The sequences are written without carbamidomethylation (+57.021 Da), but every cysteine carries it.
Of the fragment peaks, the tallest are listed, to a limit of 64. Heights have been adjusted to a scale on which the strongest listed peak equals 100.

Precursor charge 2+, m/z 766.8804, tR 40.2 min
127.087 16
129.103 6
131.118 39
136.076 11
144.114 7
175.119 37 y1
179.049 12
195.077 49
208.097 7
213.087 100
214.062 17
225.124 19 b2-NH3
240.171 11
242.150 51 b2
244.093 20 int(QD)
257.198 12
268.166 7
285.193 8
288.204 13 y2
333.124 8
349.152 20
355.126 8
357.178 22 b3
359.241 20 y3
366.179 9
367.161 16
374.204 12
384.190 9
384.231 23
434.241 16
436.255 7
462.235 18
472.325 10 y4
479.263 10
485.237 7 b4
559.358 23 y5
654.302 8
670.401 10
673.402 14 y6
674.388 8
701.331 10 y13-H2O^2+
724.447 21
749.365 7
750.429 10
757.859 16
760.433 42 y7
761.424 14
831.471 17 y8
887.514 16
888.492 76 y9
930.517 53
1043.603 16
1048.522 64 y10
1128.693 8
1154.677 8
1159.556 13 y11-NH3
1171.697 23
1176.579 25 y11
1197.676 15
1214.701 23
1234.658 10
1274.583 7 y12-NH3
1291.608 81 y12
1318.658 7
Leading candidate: LQDQCGASNSLAIR
Confidence: secure
Modifications: only the fixed ones
Error: +3.2 ppm
Matched intensity: 44%
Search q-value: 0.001
Termini: one end was not made by the enzyme

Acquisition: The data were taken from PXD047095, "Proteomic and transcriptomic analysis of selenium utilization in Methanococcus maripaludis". Derived from Methanococcus maripaludis. The peptides result from digestion with trypsin. Tandem mass spectra were obtained on Q Exactive by means of HCD fragmentation.